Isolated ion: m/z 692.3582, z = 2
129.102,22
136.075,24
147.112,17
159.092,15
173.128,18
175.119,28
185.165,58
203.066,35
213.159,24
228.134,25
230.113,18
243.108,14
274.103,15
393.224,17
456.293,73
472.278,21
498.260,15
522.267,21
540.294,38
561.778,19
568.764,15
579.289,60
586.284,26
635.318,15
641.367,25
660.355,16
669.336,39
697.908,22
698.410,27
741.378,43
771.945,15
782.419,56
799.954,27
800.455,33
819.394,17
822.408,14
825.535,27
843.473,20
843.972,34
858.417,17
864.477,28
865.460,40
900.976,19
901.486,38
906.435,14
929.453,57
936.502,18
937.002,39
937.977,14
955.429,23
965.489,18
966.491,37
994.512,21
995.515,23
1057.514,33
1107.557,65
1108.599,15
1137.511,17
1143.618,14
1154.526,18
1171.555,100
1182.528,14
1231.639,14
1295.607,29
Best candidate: VINQM[Oxidation]LEFAFR
Estimated confidence: 0.99
Elemental formula: C63H98N16O17S; Theoretical neutral mass: 1382.7017 Da; Mass error: +0.1 ppm; Matched intensity: 35%; Cleavages seen: 8 of 10; Residues whose order the peaks leave open: V1-I2, A9-F10
Interpreted peaks: y1 at 175.119, a2 at 185.165, b2 at 213.159, y3 at 393.224, y4 at 540.294, y9 2+ at 586.284, precursor-CH4SO 2+ at 660.355, y5 at 669.336, y6 at 782.419, y7-CH4SO at 865.460, y7 at 929.453, y8 at 1057.514, y9-CH4SO at 1107.557, y9-NH3 at 1154.526, y9 at 1171.555

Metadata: The biological source of the sample is Homo sapiens. Sample details: strain: JVM2; material: nuclear protein extract; genotype: BioID2 only (control); treatment: doxycycline 0.1 ug/mL and biotin 50 uM; time: 24 h; extract: streptavidin pull-down of biotinylated proteins. The protein sample was treated with trypsin for digestion. Fragmentation was carried out by HCD, with Orbitrap Fusion Lumos as the instrument.